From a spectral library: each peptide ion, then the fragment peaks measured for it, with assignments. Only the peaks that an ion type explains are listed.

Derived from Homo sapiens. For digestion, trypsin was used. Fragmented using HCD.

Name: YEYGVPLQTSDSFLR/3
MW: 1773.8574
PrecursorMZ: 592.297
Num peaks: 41
120.082 5 immonium F
136.077 86 immonium Y
175.120 25 y1
183.151 54 int PL-CO
211.146 32 int PL
221.094 15 int YG
242.152 4 int LQ
265.120 65 a2
271.178 6 y2-NH3
275.105 9 b2-H2O
288.205 10 y2
293.115 52 b2
319.168 7 y5²⁺
320.163 11 int YGV
332.127 4 int EYG-H2O
339.205 29 int PLQ
350.137 6 int EYG
435.275 13 y3
449.206 13 int EYGV
456.180 8 b3
468.237 10 y8-H2O²⁺
513.202 9 b4
522.308 100 y4
573.305 11 y10-H2O²⁺
584.276 15 a5
594.260 7 b5-H2O
612.271 24 b5
619.326 4 y5-H2O
637.335 35 y5
681.329 5 a6
706.358 4 y6-H2O
709.324 9 b6
724.367 45 y6
807.405 6 y7-H2O
825.416 66 y7
935.464 28 y8-H2O
936.456 31 y8-NH3
953.475 19 y8
1048.549 7 y9-H2O
1066.562 6 y9
1145.602 15 y10-H2O
Estimated probability: 0.99

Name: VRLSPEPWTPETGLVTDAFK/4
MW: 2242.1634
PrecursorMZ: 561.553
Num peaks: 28
102.056 19 immonium E
120.081 75 immonium F
129.103 34 y1-H2O
130.087 25 y1-NH3
147.113 43 y1
159.077 8 int TG
159.092 8 immonium W
173.129 9 int LS-CO
199.109 23 int TP
201.125 22 int LS
217.083 9 int TD
227.104 48 int PE
268.172 20 b5-H2O²⁺
277.178 18 b5²⁺
284.140 21 int PW
294.183 15 y2
365.219 26 y3
456.295 63 b4
480.250 17 y4
581.297 100 y5
589.312 23 y11²⁺
654.394 26 a6
680.364 63 y6
682.391 98 b6
850.465 15 y8
951.513 16 y9
1066.571 31 b9
1177.615 10 y11
Estimated probability: 0.99

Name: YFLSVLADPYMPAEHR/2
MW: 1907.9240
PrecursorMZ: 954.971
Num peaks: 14
136.076 15 immonium Y
175.118 5 y1
283.144 24 a2
311.139 27 b2
312.177 7 y2
424.222 6 b3
493.244 14 b4-H2O
609.312 19 y5
1000.465 100 y8
1115.496 17 y9
1186.525 26 y10
1299.602 25 y11
1397.690 5 b12
1485.707 7 y13
Estimated probability: 0.99